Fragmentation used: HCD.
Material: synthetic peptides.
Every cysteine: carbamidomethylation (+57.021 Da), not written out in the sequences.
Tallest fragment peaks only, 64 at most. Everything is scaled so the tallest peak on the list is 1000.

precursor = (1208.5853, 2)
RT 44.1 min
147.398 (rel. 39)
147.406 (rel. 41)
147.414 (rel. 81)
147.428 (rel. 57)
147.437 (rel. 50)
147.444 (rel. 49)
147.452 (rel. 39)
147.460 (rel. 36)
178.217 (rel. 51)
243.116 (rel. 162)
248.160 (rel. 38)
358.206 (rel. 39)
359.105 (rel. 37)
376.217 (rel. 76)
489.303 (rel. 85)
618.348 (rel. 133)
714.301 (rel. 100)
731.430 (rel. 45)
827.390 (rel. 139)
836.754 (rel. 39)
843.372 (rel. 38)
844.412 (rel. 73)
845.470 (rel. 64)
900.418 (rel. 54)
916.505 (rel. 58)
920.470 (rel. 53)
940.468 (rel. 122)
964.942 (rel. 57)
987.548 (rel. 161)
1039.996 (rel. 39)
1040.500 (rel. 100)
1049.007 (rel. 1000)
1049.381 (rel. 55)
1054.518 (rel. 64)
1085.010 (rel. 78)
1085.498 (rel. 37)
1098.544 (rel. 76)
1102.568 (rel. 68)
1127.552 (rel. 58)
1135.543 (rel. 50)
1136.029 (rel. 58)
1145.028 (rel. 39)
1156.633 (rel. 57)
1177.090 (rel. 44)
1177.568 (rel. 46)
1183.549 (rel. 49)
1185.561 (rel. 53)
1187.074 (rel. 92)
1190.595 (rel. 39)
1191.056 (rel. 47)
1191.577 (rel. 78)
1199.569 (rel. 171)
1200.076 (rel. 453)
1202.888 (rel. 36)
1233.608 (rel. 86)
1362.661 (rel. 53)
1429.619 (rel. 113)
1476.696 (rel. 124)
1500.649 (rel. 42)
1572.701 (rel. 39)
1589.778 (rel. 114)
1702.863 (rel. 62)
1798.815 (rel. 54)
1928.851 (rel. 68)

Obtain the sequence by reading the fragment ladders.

Precursor record: m/z 1208.5853 | charge 2+ | neutral mass 2415.156 Da.

y ladder, starting at 19.018 for water plus a proton, read from the C-terminus:
y2 248.160: +229.142 = possibly K + T
y3 376.217: +128.057 = Q
y4 489.303: +113.086 = L/I
y5 618.348: +129.045 = E
y6 731.430: +113.082 = L/I
y7 845.470: +114.040 = N
y8 916.505: +71.035 = A
y9 987.548: +71.043 = A
y10 1102.568: +115.020 = D
y11 1233.608: +131.040 = M
y12 1362.661: +129.053 = E
y13 1476.696: +114.035 = N
y14 1589.778: +113.082 = L/I
y15 1702.863: +113.085 = L/I
Final y -> MH+: 713.30 = residues left unassigned

b-ion series, N-terminus onward, starting at 1.007 (a proton):
b? 714.301: +713.294 = residues left unassigned
b? 827.390: +113.089 = L/I
b? 940.468: +113.078 = L/I
b? 1054.518: +114.050 = N
b? 1183.549: +129.031 = E
b? 1429.619: +246.070 = possibly D + M
b? 1500.649: +71.030 = A
b? 1798.815: +298.166 = residues left unassigned

Putting the steps together: (713.294 Da)LLNEMDAANLELQ(229.142 Da). This is not a full sequence. Mass does not tell L from I, so L stands for either.

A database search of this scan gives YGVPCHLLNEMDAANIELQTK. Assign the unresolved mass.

YGVPC[+57.0215]H accounts for the 713.294 gap (calc. 713.296).
TK accounts for the 229.142 gap (calc. 229.143).
Whole peptide: calculated 2415.156 Da, measured 2415.156.

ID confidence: confident
Ion assignments:
248.160 y2
376.217 y3
489.303 y4
618.348 y5
731.430 y6
845.470 y7
916.505 y8
987.548 y9
1102.568 y10
1233.608 y11
1362.661 y12
1476.696 y13
1589.778 y14
1702.863 y15
920.470 y16^2+
1049.007 y18^2+
1098.544 y19^2+
714.301 b6
827.390 b7
940.468 b8
1054.518 b9
1183.549 b10
1429.619 b12
1500.649 b13
843.372 b15^2+
1798.815 b16
1085.010 b19^2+
1135.543 b20^2+
358.206 y3-18
1039.996 y18-18^2+
1040.500 y18-17^2+
1199.569 p-18^2+
1200.076 p-17^2+